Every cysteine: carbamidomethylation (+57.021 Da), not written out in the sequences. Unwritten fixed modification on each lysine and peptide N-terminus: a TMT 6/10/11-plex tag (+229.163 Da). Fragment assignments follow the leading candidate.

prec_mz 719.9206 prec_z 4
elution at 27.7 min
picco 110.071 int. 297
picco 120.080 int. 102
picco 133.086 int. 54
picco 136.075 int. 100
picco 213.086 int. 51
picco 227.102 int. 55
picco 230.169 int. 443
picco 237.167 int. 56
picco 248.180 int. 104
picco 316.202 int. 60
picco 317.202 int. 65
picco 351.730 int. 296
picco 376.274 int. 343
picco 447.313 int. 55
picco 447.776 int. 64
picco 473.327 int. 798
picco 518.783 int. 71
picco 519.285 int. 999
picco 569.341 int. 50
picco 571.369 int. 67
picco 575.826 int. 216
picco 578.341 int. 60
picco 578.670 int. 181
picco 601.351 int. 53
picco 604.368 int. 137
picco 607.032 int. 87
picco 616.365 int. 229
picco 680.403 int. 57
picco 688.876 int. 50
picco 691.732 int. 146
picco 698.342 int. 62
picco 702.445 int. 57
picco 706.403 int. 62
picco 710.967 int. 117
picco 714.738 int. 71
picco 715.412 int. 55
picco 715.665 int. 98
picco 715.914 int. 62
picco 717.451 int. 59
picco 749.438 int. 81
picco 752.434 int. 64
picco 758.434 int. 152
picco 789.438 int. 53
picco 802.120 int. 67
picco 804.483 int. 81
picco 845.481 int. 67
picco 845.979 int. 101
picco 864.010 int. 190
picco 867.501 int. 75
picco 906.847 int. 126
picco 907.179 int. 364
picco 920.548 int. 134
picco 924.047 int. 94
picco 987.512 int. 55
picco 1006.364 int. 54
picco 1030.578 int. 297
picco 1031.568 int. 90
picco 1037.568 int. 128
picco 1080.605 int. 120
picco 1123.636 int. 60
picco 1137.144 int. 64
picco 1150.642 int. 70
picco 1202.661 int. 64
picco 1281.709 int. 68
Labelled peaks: 136.075 [immonium Y], 227.102 [PE internal], 230.169 [intact tag], 237.167 [y2(2+)], 351.730 [b2(2+)], 376.274 [y1], 473.327 [y2], 519.285 [b5(2+)], 575.826 [b6(2+)], 578.670 [b9(3+)], 604.368 [y3], 616.365 [b10(3+)], 688.876 [b8(2+)], 691.732 [b12(3+)], 702.445 [b2], 715.412 [precursor-H2O(4+)], 715.665 [precursor-NH3(4+)], 715.914 [precursor-NH3(4+) isotope], 717.451 [y4], 758.434 [b14(3+)], 802.120 [b15(3+)], 804.483 [y5], 864.010 [y11(2+)], 867.501 [b9(2+)], 920.548 [y12(2+)], 924.047 [b10(2+)], 1030.578 [y7], 1037.568 [b5], 1080.605 [b13(2+)], 1137.144 [b14(2+)], 1150.642 [b6], 1202.661 [b15(2+)]
Match: KN[Deamidated]GYDLPEKLPESLMPK, high, 99%
Modifications: deamidation on N2
Molecular formula: C120[13C]16H222N24[15N]4O36S
Theoretical neutral mass: 2875.6540 Da
Precursor mass error: -0.3 ppm
Intensity explained: 68%
Neutral mass: 2875.653 Da

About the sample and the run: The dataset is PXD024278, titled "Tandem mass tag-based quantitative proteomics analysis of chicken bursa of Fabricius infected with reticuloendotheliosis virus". The sample comes from Gallus gallus. Enzyme: trypsin. The instrument was Q Exactive Plus, and the fragmentation method was HCD.